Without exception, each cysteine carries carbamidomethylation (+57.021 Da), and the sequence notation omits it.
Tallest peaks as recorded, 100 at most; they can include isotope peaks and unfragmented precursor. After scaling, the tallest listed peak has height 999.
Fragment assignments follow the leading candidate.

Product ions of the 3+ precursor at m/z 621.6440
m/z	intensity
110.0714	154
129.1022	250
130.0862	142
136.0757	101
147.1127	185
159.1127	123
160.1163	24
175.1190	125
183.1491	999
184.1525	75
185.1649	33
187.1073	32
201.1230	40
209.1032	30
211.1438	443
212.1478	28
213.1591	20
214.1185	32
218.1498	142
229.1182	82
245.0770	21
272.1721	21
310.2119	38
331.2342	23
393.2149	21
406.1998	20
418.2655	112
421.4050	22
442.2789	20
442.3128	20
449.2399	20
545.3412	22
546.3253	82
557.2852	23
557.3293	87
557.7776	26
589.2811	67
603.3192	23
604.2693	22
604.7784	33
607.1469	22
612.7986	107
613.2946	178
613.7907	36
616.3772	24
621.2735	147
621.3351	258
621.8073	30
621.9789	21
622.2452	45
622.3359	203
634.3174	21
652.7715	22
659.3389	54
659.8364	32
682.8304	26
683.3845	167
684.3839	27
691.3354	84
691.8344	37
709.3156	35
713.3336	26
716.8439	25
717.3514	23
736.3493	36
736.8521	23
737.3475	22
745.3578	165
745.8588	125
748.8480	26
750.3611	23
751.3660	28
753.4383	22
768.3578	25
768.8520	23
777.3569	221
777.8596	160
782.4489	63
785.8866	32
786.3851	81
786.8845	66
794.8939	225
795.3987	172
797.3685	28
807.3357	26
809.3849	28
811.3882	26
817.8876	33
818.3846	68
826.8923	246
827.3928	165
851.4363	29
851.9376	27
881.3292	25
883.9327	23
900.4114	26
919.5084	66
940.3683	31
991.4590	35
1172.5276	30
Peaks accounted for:
147.1127 y1 +K
218.1498 y2 +A
331.2342 y3 +L
418.2655 y4 +S
546.3253 y5 +Q
683.3845 y6 +H
782.4489 y7 +V
919.5084 y8 +H
634.3174 y12^2
691.3354 y13^2 +N
748.8480 y14^2 +D
777.3569 y15^2 +G
826.8923 y16^2 +V
211.1438 b2 +PL
310.2119 b3 +V
129.1022 y1-H2O
130.0862 y1-NH3
201.1230 y2-NH3
659.3389 y13-CH4SO^2
716.8439 y14-CH4SO^2
745.3578 y15-CH4SO^2
768.3578 y15-H2O^2
794.8939 y16-CH4SO^2
817.8876 y16-H2O^2
818.3846 y16-NH3^2
183.1491 a2
185.1649 internal LV-CO
213.1591 internal LV
110.0714 immonium H
184.1525 a2 isotope
212.1478 b2 isotope
659.8364 y13-CH4SO^2 isotope
684.3839 y6 isotope
691.8344 y13^2 isotope
717.3514 y14-CH4SO^2 isotope
745.8588 y15-CH4SO^2 isotope
777.8596 y15^2 isotope
795.3987 y16-CH4SO^2 isotope
827.3928 y16^2 isotope
Candidate: PLVGDNGSGM[Oxidation]HVHQSLAK
Match confidence: confident, 99%
Other possibilities: none
Modifications: oxidation on M10 | Formula: C78H127N25O26S | Theoretical neutral mass: 1861.9105 Da | Mass error: -0.2 ppm | Share of listed intensity explained: 63% | Bond coverage: 13 of 17 | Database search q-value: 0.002 | Precursor neutral mass: 1861.910 Da

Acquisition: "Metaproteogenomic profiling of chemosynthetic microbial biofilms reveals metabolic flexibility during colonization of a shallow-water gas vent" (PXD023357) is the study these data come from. Recorded for this sample: organism: microbial mat metagenome (Epsilon- and Gammaproteobacteria); material: filamentous microbial biofilm; setting: shallow-water marine gas vent, about 3 m depth; extract: total protein, Laemmli buffer and urea, in-gel trypsin digest; method: label-free nanoLC-MS/MS, C18, Q Exactive HF, data-dependent acquisition. Protease for the digest: trypsin.